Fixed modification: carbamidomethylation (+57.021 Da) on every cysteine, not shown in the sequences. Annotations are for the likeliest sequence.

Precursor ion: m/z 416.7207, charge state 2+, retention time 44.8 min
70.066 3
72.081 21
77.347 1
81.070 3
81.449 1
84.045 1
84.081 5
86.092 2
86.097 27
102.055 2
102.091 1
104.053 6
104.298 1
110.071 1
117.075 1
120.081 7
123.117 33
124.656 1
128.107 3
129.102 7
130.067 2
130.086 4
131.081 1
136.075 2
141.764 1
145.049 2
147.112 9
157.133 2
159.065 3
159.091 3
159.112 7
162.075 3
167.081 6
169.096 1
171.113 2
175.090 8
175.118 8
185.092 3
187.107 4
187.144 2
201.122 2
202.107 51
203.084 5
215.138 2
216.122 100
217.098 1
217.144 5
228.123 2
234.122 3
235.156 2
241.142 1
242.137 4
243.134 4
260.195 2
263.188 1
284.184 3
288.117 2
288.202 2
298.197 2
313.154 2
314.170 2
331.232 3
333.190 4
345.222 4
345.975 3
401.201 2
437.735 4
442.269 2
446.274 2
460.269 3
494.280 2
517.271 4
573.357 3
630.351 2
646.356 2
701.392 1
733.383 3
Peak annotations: y1 +R (175.118), y2 +L (288.202), y3 +G (345.222), y5 +GN[Deamidated] (517.271), y6 +L (630.351), y7 +A (701.392), b2 +MA (203.084), a2 (175.090), immonium L/I (86.097), immonium M (104.053)
Peptide call: MALGN[Deamidated]GLR
Certainty: moderate, 80%
Next best: another sequence or form (very low, 20%)
Precursor neutral mass: 831.427 Da

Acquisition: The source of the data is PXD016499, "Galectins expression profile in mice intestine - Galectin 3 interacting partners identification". The sample originates from Mus musculus. Recorded for this sample: strain: C57BL/6; material: jejunum enterocytes. Digested with trypsin. Fragmentation: HCD.